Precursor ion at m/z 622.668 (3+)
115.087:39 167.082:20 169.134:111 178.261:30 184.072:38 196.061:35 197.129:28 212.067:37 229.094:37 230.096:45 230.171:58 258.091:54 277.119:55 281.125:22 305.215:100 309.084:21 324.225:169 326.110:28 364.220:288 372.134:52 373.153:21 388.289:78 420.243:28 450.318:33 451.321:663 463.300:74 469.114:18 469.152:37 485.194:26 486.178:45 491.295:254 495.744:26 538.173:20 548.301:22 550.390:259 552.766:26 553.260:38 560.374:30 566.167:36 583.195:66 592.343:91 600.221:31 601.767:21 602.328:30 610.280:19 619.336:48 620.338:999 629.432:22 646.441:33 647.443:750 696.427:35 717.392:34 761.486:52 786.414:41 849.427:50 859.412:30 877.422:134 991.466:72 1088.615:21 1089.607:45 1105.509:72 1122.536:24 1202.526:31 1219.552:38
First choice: (+304.21)-WEPC(+57.02)NNNPVK(+304.21) - 0.99
PTMs: a TMTpro tag on the N-terminus, carbamidomethylation on C4 and a TMTpro tag on K10
Calculated mass: 1864.9751 Da
Intensity explained: 75%
Taxon: Mus musculus
Precursor neutral mass: 1864.982 Da
Residues whose order the peaks leave open: none
Labelled peaks:
int PV-CO: 169.134
int PV: 197.129
int NN: 229.094
int PC(+57.02)-CO: 230.096
int PC(+57.02): 258.091
tag ion: 305.215
y3++: 324.225
int PC(+57.02)N: 372.134
y1: 451.321
a1: 463.300
int PC(+57.02)NN: 486.178
b1: 491.295
y2: 550.390
a2: 592.343
int PC(+57.02)NNN: 600.221
b2-H2O: 602.328
b2: 620.338
y3-H2O: 629.432
y3: 647.443
b3: 717.392
y4: 761.486
a4: 849.427
b4-H2O: 859.412
b4: 877.422
b5: 991.466
b6: 1105.509
b7-NH3: 1202.526
b7: 1219.552

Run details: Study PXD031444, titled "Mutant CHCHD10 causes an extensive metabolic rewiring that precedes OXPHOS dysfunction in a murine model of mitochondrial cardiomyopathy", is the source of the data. Species: Mus musculus. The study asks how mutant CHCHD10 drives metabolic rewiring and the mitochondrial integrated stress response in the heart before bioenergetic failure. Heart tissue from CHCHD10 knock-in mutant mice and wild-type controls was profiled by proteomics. Sample details: material: heart. Cleaved with trypsin. The mass spectrometer used was Orbitrap Fusion Lumos, with HCD as the fragmentation method.